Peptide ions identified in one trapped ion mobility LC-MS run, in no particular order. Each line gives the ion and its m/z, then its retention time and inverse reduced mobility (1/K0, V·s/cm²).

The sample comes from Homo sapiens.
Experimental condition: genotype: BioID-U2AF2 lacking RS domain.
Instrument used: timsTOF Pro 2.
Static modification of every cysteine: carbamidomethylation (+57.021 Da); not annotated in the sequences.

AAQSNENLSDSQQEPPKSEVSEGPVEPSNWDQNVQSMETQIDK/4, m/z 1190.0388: 74.5 min, 1/K0 1.017
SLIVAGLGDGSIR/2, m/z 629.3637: 69.7 min, 1/K0 0.960
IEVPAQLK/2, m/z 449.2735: 52.3 min, 1/K0 0.858
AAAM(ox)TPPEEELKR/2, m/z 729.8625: 32.2 min, 1/K0 1.031
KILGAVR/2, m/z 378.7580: 47.5 min, 1/K0 0.776
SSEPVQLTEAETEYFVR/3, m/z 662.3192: 78.1 min, 1/K0 0.945
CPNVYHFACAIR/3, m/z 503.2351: 55.8 min, 1/K0 0.883
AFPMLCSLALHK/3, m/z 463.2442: 73.9 min, 1/K0 0.783